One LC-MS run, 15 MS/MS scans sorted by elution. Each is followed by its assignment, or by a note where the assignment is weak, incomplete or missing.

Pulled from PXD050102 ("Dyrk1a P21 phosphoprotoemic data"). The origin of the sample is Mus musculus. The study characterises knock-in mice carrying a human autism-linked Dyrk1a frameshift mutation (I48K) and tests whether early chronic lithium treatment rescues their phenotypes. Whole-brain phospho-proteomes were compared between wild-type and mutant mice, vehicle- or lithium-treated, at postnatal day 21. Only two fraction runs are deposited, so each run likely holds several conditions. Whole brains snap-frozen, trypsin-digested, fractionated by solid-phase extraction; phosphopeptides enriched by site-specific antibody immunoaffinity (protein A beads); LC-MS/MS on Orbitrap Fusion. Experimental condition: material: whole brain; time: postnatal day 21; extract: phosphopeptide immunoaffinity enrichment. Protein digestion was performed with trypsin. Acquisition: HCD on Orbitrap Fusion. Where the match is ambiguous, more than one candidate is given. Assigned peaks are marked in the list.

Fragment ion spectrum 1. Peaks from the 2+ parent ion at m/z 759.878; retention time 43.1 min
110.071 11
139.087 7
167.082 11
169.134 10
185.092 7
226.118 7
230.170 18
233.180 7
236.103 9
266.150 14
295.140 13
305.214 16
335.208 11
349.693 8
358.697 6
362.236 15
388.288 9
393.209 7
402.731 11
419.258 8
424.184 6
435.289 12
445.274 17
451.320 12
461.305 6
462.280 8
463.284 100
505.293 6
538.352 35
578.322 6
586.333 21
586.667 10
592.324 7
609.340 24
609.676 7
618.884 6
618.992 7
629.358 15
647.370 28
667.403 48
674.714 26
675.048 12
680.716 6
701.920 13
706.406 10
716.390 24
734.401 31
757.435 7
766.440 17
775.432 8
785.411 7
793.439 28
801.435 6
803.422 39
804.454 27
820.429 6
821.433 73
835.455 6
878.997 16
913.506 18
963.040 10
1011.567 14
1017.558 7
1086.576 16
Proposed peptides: unknown

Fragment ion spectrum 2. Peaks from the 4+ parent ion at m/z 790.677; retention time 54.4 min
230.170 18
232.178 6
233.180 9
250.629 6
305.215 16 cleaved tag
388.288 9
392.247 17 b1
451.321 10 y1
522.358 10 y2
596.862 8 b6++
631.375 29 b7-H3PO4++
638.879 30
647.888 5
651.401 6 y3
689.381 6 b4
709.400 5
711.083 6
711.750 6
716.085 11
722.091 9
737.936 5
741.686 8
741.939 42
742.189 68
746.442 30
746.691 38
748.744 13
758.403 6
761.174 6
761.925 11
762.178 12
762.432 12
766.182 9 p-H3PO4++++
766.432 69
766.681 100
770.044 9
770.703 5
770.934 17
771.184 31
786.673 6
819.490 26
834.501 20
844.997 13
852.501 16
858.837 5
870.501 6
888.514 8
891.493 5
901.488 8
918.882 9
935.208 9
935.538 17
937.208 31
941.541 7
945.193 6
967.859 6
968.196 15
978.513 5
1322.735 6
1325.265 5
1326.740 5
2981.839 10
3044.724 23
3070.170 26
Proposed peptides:
1) [+304.2071]-SPAEAK[+304.2071]S[+79.9663]PAEVK[+304.2071]S[+79.9663]PGEAK[+304.2071] [85%]
2) none of these [15%]

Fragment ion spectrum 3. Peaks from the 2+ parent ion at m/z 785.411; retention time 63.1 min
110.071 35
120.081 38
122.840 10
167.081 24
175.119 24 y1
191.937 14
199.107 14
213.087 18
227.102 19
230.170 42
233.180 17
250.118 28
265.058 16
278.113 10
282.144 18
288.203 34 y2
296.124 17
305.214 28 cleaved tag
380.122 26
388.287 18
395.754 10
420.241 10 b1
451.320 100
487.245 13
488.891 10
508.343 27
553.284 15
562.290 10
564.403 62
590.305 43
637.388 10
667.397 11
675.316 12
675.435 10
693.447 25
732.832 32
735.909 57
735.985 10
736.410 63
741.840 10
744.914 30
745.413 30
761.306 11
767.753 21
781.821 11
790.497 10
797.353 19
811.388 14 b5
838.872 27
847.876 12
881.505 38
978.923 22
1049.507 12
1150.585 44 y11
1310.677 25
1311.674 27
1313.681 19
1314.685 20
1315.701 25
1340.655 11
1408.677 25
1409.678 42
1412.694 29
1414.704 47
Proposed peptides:
1) [+304.2071]-DGNGYISAAELR [80%]
2) none of these [20%]

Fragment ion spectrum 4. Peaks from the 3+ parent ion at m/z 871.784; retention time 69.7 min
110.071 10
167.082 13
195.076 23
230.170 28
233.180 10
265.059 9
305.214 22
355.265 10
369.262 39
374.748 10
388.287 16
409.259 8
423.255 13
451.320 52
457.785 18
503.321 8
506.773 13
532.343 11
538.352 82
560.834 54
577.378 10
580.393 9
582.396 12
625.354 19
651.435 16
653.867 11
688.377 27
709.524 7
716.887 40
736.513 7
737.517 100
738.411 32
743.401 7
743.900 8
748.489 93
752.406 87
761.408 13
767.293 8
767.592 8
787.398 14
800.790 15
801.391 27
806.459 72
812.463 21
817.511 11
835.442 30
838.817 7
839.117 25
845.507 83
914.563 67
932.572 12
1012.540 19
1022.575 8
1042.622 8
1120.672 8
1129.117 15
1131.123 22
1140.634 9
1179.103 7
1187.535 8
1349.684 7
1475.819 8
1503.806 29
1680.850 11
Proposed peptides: unassigned

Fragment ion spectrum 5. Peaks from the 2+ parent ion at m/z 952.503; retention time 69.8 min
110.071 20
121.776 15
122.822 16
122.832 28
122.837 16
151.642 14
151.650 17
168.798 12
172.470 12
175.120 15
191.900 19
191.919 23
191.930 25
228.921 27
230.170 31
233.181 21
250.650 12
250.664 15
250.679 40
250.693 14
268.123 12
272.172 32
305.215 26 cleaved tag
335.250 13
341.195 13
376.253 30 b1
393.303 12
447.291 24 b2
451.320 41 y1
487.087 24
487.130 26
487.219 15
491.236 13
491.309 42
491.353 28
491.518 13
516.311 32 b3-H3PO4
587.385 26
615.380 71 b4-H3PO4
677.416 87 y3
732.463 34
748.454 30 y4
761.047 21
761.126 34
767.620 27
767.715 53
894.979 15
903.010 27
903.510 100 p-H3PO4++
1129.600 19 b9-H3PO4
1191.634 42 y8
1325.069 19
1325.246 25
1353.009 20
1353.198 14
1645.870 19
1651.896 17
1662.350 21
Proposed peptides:
1) [+304.2071]-AAS[+79.9663]VPC[+57.0215]SVAPEK[+304.2071] [90%]

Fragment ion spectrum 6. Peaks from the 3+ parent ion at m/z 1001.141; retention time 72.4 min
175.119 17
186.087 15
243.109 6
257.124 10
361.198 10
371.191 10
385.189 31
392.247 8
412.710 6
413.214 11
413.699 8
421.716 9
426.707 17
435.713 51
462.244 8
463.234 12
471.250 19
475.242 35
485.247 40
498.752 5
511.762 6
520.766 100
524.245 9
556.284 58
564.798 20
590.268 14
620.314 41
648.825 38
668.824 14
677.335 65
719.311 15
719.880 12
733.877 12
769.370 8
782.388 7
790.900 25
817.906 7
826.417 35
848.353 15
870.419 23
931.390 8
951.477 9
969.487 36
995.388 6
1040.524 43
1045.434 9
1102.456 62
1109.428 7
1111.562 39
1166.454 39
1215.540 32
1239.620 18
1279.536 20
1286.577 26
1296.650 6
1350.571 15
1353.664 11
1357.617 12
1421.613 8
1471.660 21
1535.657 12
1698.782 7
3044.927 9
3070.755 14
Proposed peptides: no peptide assigned

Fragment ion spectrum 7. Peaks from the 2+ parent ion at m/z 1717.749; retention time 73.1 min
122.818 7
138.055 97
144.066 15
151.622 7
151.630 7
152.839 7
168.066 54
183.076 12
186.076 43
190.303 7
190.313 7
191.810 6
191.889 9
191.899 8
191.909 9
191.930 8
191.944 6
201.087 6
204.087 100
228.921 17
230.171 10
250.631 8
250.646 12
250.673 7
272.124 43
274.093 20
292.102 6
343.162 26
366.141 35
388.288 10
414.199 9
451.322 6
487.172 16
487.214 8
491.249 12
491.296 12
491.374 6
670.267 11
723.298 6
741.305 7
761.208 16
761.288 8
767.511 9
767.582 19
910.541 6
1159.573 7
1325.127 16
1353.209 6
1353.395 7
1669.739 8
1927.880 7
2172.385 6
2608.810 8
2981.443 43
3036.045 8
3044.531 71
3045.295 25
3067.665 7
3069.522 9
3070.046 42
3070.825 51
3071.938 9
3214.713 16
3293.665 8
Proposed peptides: unassigned

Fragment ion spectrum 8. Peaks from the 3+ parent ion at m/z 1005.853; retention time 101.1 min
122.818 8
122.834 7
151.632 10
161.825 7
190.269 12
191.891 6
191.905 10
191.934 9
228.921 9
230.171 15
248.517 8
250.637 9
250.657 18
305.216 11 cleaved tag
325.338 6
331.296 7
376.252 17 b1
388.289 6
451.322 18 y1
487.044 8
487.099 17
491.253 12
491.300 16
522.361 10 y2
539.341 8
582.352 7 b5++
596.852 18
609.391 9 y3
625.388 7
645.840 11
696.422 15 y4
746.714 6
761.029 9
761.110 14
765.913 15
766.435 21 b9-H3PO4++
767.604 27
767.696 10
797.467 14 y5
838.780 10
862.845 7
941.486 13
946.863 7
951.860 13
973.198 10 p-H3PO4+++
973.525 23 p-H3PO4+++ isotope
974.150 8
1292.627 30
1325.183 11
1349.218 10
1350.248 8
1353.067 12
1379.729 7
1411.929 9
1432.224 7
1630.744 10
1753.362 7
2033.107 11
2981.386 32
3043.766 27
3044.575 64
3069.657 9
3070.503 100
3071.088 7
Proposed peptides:
1) [+304.2071]-APK[+304.2071]EELAS[+79.9663]DLEEM[+15.9949]ATSSAK[+304.2071] [90%]

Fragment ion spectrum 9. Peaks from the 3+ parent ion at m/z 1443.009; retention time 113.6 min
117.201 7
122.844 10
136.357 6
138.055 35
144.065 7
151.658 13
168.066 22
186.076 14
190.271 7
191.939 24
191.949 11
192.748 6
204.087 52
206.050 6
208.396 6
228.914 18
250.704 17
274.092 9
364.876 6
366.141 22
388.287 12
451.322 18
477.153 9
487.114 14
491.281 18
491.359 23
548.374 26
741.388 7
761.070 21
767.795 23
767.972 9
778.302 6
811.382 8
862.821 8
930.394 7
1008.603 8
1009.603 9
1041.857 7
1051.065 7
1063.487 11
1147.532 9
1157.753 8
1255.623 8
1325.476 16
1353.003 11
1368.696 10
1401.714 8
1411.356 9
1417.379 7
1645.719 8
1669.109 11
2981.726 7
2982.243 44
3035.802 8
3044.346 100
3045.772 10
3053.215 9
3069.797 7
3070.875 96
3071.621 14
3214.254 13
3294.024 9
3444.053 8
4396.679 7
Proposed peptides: unknown

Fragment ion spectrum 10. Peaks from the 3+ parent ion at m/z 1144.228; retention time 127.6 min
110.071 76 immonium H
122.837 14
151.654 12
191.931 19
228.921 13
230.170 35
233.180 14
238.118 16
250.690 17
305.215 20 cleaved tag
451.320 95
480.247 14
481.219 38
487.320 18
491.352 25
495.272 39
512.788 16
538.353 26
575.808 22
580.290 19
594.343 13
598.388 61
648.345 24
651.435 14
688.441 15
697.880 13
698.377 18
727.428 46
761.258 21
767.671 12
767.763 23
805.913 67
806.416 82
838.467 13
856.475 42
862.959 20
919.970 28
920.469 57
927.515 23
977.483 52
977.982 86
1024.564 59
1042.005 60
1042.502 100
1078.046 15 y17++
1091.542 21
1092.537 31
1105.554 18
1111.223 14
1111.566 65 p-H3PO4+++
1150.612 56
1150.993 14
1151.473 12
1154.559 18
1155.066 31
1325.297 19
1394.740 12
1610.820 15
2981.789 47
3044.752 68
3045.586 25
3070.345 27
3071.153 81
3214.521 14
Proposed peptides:
1) [+304.2071]-NNT[+79.9663]EYRGGYHDGHLVIRWFWAAVER [35%]
2) none of these [65%]

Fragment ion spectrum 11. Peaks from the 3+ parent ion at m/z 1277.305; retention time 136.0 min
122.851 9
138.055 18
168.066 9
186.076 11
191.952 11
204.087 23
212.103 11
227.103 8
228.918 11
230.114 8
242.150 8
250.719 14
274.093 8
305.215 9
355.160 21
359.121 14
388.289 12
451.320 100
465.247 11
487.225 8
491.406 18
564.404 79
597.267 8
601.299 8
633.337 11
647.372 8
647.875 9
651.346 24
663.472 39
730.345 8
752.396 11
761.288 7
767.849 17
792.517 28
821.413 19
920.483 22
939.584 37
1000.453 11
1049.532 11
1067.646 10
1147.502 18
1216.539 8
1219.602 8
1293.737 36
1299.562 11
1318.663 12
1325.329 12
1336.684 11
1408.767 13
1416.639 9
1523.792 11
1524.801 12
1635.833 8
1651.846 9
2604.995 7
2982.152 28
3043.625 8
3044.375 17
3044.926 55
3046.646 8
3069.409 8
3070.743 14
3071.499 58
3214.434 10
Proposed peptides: unidentified

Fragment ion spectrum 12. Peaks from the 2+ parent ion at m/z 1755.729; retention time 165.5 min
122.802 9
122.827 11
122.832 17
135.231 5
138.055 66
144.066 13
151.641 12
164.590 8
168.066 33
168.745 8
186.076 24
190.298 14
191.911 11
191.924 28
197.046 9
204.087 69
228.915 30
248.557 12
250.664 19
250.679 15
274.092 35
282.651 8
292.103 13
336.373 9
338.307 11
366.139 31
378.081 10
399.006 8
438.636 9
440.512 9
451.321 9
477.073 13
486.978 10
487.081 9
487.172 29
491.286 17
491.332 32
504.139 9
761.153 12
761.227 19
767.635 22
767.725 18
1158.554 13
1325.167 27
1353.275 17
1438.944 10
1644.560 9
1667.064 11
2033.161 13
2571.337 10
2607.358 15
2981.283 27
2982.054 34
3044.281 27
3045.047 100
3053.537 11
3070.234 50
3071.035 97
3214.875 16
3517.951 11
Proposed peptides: no reliable match

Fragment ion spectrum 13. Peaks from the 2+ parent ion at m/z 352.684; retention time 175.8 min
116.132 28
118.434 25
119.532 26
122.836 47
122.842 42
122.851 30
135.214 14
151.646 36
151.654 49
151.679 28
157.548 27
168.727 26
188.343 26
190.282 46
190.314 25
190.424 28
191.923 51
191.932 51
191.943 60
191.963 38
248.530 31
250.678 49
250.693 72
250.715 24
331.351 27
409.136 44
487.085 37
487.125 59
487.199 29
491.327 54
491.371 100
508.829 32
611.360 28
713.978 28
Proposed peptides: unidentified

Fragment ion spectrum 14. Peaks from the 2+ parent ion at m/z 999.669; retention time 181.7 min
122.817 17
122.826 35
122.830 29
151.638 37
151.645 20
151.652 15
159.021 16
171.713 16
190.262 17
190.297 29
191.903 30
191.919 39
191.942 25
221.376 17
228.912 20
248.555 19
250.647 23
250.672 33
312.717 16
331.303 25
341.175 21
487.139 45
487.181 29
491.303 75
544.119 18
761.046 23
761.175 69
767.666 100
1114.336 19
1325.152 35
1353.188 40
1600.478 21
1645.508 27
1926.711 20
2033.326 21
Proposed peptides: no peptide assigned

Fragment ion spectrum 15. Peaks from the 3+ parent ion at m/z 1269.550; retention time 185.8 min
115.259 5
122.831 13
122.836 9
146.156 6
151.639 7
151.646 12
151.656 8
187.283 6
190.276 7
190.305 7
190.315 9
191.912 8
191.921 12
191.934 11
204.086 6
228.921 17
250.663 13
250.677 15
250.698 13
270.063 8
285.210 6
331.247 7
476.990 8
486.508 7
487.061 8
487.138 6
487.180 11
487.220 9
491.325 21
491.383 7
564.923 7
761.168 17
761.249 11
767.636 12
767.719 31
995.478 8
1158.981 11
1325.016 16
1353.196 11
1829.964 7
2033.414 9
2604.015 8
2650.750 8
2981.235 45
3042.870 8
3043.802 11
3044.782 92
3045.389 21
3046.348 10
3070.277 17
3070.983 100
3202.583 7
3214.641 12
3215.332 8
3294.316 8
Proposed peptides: none found